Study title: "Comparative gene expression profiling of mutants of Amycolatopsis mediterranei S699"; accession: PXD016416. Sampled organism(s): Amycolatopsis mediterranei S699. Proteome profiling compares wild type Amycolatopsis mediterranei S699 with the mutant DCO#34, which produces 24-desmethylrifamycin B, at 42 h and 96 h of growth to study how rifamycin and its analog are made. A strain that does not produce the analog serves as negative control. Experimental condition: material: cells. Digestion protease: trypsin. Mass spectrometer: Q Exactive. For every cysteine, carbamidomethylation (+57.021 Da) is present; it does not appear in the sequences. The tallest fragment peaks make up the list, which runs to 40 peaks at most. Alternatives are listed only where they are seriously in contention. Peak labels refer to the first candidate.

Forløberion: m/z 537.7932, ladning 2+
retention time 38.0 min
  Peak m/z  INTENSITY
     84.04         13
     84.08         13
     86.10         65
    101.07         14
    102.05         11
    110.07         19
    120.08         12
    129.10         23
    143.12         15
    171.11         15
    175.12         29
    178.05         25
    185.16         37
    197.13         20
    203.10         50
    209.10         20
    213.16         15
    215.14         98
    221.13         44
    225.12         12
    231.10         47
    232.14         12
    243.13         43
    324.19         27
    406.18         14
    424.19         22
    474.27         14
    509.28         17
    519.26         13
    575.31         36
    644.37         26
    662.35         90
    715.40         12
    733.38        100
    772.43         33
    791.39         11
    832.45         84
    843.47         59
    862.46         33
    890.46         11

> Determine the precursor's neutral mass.
By the relation M = (m/z − 1.00728) × 2, M is 1073.572 Da.

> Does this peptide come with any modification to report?
Modifications to report: none.

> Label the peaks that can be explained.
- y1 +R, 175.12
- y5, 575.31
- y6 +S, 662.35
- y7 +A, 733.38
- y8 +V, 832.45
- b2 +EI, 243.13
- b2-H2O, 225.12
- b3-H2O, 324.19
- a1, 102.05
- a2, 215.14
- VA-CO internal, 143.12
- VA internal, 171.11
- IV-CO internal, 185.16
- IV internal, 213.16
- imm E-H2O, 84.04
- imm L/I, 86.10

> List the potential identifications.
EIVASGELTR (almost certain, 99%)
Probable second peptide in the scan: TEAGAGLIEGR (2+), giving b2 231.10, y2 232.14, y4 474.27, y6 644.37, y8 772.43, y9 843.47